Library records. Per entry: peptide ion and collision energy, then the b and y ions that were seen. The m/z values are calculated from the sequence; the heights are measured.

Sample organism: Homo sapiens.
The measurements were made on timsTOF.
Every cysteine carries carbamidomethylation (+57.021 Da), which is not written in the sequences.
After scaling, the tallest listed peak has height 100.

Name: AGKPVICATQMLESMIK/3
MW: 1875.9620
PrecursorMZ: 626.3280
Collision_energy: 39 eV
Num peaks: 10
260.197 82 y2
354.214 59 b4
453.282 50 b5
478.269 63 y4
566.366 100 b6
607.312 54 y5
720.396 32 y6
726.397 74 b7
851.437 34 y7
1026.540 33 b10

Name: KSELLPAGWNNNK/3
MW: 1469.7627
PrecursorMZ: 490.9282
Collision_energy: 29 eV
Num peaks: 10
345.177 54 b3
375.199 49 y3
450.720 41 y8(2+)
458.261 44 b4
489.242 50 y4
571.345 100 b5
675.321 21 y5
732.342 44 y6
803.379 39 y7
900.432 14 y8

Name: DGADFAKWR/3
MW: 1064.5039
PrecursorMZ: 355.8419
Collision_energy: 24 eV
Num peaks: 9
280.669 100 y4(2+)
361.198 30 y2
411.716 64 y6(2+)
475.746 6 y8(2+)
489.293 78 y3
560.330 71 y4
707.399 76 y5
822.426 37 y6
893.463 6 y7